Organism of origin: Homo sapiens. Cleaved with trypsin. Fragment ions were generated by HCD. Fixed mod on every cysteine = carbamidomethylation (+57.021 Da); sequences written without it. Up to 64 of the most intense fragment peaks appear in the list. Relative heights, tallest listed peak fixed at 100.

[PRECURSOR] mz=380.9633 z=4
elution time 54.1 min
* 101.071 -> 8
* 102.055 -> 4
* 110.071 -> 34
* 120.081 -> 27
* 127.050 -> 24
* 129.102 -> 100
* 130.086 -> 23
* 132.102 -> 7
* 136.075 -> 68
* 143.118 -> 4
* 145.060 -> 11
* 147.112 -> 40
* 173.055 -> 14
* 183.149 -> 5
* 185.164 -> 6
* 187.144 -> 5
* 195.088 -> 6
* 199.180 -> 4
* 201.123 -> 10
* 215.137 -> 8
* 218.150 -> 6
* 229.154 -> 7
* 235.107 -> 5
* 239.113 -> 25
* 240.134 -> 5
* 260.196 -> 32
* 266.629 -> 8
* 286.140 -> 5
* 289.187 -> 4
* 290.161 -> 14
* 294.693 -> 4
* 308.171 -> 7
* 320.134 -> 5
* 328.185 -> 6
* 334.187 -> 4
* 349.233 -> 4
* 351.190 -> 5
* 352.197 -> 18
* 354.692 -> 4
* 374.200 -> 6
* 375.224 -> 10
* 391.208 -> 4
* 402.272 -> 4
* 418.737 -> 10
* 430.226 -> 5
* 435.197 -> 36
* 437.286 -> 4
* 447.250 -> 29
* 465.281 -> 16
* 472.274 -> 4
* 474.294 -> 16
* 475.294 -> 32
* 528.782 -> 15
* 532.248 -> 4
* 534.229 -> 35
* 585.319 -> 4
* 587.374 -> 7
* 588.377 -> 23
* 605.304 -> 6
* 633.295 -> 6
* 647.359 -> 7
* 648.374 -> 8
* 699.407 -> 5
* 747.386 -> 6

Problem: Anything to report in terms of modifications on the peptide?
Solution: Negative.

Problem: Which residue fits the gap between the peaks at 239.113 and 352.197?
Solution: A residue mass of 113.084, that of leucine or isoleucine (L/I), matches the observed gap of 113.084.

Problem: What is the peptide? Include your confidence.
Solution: HTLLYGHRIGPEK
Probability: 0.99

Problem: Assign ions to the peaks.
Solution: y1 at 147.11, y4 at 430.23, y6 at 699.41, y7++ at 418.74, y8++ at 447.25, y9++ at 528.78, y10++ at 585.32, b2 at 239.11, b3 at 352.20, b4 at 465.28, y1-H2O at 129.10, y1-NH3 at 130.09, b3-H2O at 334.19, a4 at 437.29, internal GHR at 351.19, immonium E at 102.06, immonium H at 110.07, immonium Y at 136.08